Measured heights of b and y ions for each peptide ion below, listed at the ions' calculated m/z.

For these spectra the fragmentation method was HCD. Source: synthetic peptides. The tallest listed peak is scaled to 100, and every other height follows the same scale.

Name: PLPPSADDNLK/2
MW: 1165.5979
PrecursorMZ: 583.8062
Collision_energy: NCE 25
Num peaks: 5
211.144 6 b2
430.211 2 y8(2+)
478.738 100 y9(2+)
859.416 5 y8
956.468 13 y9

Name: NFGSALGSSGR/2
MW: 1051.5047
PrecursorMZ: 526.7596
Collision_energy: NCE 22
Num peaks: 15
232.140 2 y2
262.119 75 b2
319.140 13 b3
319.172 4 y3
396.204 2 y9(2+)
406.172 9 b4
406.204 6 y4
463.226 75 y5
469.738 21 y10(2+)
477.209 8 b5
576.310 37 y6
590.293 10 b6
647.347 25 y7
734.379 19 y8
791.401 100 y9

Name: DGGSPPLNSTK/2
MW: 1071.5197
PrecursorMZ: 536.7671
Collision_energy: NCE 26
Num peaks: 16
147.113 2 y1
173.056 6 b2
230.077 9 b3
248.160 1 y2
317.109 28 b4
335.193 1 y3
378.716 42 y7(2+)
414.162 3 b5
422.232 3 y8(2+)
449.235 3 y4
562.320 1 y5
659.372 16 y6
756.425 100 y7
843.457 7 y8
900.479 5 y9
957.500 2 y10

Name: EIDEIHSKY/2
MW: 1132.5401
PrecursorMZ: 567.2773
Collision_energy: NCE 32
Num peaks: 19
182.081 31 y1
243.134 16 b2
267.637 2 y4(2+)
310.176 21 y2
324.179 5 y5(2+)
358.161 8 b3
388.701 5 y6(2+)
397.208 31 y3
446.214 19 y7(2+)
476.740 8 b8(2+)
487.203 8 b4
502.756 8 y8(2+)
534.267 69 y4
647.351 23 y5
737.346 7 b6
776.394 17 y6
891.421 100 y7
952.473 8 b8
1004.505 5 y8

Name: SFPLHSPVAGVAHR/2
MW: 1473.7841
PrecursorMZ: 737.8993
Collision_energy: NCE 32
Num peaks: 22
175.119 11 y1
235.108 8 b2
312.178 3 y2
332.160 15 b3
383.215 4 y3
403.735 2 y8(2+)
445.245 3 b4
447.251 2 y9(2+)
515.781 27 y10(2+)
539.305 8 y5
572.323 3 y11(2+)
582.303 8 b5
610.342 6 y6
620.849 45 y12(2+)
669.336 9 b6
694.383 3 y13(2+)
709.410 3 y7
806.463 100 y8
893.495 75 y9
1030.554 32 y10
1143.638 9 y11
1240.691 8 y12

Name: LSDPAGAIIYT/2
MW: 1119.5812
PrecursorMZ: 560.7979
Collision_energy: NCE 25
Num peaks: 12
120.066 48 y1
201.123 17 b2
283.129 85 y2
316.150 9 b3
396.213 7 y3
484.240 6 b5
509.297 11 y4
612.299 45 b7
725.383 100 b8
805.445 6 y8
838.467 96 b9
1001.530 16 b10

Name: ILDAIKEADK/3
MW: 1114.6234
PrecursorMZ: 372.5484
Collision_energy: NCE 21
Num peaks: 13
147.113 4 y1
227.175 6 b2
333.177 2 y3
352.203 3 y6(2+)
387.721 11 y7(2+)
413.239 2 b4
445.235 62 y8(2+)
462.219 4 y4
501.777 100 y9(2+)
590.314 7 y5
703.398 3 y6
774.436 3 y7
889.463 2 y8

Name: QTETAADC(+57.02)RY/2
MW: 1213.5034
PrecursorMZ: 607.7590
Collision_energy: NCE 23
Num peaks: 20
182.081 2 y1
230.114 22 b2
338.182 4 y2
359.156 9 b3
378.161 1 y6(2+)
428.685 12 y7(2+)
460.204 6 b4
493.206 4 y8(2+)
498.213 39 y3
517.222 5 b9(2+)
531.241 5 b5
543.730 3 y9(2+)
602.278 4 b6
613.240 66 y4
684.277 100 y5
717.305 5 b7
755.314 55 y6
856.362 38 y7
985.404 33 y8
1086.452 6 y9

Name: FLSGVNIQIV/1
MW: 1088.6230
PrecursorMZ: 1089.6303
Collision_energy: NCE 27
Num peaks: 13
261.160 3 b2
348.192 2 b3
359.229 13 y3
405.213 6 b4
472.313 2 y4
504.282 21 b5
586.356 8 y5
618.325 47 b6
685.424 2 y6
731.409 100 b7
829.478 5 y8
859.467 68 b8
972.551 61 b9

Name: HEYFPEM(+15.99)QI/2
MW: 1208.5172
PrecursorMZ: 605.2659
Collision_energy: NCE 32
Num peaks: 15
132.102 6 y1
260.160 12 y2
267.109 44 b2
337.650 11 b5(2+)
402.172 6 b6(2+)
407.196 10 y3
430.172 40 b3
475.689 4 b7(2+)
577.241 100 b4
633.291 14 y5
674.293 5 b5
780.360 1 y6
803.336 61 b6
950.371 21 b7
1078.430 7 b8

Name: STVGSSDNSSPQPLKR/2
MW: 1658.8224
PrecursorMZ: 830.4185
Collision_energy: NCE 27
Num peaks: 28
175.119 34 y1
189.087 11 b2
288.155 4 b3
303.214 11 y2
345.177 14 b4
432.209 6 b5
513.351 57 y4
513.788 10 y9(2+)
614.818 14 y11(2+)
634.268 18 b7
658.334 20 y12(2+)
686.844 84 y13(2+)
736.379 100 y14(2+)
738.462 69 y6
748.311 7 b8
786.902 6 y15(2+)
825.494 40 y7
835.343 7 b9
912.526 24 y8
1026.569 41 y9
1141.596 26 y10
1147.486 10 b12
1228.628 32 y11
1315.660 12 y12
1357.623 4 b14
1372.682 37 y13
1471.750 4 y14
1485.718 12 b15

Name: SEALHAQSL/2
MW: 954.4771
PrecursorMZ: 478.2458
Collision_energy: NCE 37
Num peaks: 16
110.071 100 immonium H
132.102 64 y1
217.082 96 b2
219.134 53 y2
288.119 32 b3
347.193 3 y3
401.203 8 b4
418.230 2 y4
538.262 48 b5
555.289 28 y5
609.299 34 b6
668.373 7 y6
737.358 13 b7
739.410 13 y7
824.390 3 b8
868.452 2 y8

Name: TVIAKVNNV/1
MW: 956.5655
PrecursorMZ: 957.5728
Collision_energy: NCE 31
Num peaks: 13
201.123 60 b2
232.129 3 y2
314.207 81 b3
346.172 6 y3
385.245 54 b4
445.241 3 y4
513.340 23 b5
573.336 39 y5
612.408 100 b6
644.373 34 y6
726.451 24 b7
757.457 11 y7
840.494 17 b8